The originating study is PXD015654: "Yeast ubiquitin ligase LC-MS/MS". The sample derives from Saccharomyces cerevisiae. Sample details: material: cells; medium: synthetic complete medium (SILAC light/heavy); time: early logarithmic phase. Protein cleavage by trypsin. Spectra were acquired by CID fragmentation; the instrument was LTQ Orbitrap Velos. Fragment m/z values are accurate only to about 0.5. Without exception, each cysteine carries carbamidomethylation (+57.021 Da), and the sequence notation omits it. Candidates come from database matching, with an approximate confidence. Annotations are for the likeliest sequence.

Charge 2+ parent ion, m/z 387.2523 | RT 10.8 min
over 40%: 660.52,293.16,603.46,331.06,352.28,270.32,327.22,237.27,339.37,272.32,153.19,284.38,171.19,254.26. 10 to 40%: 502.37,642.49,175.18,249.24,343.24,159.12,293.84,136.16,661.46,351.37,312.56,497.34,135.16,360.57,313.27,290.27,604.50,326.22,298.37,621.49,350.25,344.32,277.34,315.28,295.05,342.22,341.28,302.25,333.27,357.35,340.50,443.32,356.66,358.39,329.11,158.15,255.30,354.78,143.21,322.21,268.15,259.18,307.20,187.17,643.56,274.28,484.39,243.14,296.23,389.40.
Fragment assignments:
153.19	y1
290.27	y2
389.40	y3
502.37	y4
603.46	y5
660.52	y6
331.06	y6^2+
171.19	b2
272.32	b3
484.39	b5
621.49	b6
135.16	y1-H2O
136.16	y1-NH3
254.26	b3-H2O
143.21	a2
604.50	y5 iso1
661.46	y6 iso1
Shortlist:
1. IGTIVHK(+6.02), high
Calculated mass: 772.4903 Da; Bonds covered: 6 of 6; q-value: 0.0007; From protein: Small ribosomal subunit protein eS4B (RPS4B, P0CX36); Position in protein: 192-198; Organism: Saccharomyces cerevisiae; Residues whose order the peaks leave open: none